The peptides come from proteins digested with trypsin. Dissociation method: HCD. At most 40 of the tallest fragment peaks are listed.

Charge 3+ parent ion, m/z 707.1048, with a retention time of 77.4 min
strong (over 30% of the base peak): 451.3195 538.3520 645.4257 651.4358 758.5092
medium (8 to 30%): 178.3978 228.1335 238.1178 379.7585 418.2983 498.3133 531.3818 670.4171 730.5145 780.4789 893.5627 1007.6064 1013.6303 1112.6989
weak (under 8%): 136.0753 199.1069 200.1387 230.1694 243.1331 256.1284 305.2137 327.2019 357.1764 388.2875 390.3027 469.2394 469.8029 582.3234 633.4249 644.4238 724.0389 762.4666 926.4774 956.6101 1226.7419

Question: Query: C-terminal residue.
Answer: K, that is, lysine.

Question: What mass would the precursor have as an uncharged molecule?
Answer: 2118.293 Da [(m/z − 1.00728) × 3].

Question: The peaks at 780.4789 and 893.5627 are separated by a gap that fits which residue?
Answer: The gap amounts to 113.0838; the matching residue is leucine or isoleucine (L/I) at residue mass 113.0841.

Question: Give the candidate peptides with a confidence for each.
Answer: [TMTpro]-LLNLPTGVNLELSK[TMTpro]
Estimated probability: 0.99

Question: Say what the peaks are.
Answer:
- internal-PT, 199.1069
- internal-LN-CO, 200.1387
- internal-LN, 228.1335
- internal-PTG-H2O, 238.1178
- internal-LE, 243.1331
- internal-PTG, 256.1284
- tag ion, 305.2137
- internal-VNL, 327.2019
- internal-NLE, 357.1764
- a1, 390.3027
- b1, 418.2983
- y1, 451.3195
- internal-PTGVN, 469.2394
- b2, 531.3818
- y2, 538.3520
- internal-PTGVNL, 582.3234
- y3-H2O, 633.4249
- b3, 645.4257
- y3, 651.4358
- a4, 730.5145
- b4, 758.5092
- y4-H2O, 762.4666
- y4, 780.4789
- y5, 893.5627
- b6, 956.6101
- y6, 1007.6064
- b7, 1013.6303
- b8, 1112.6989
- b9, 1226.7419

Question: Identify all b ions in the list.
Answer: b1, b2, b3, b4, b6, b7, b8 and b9.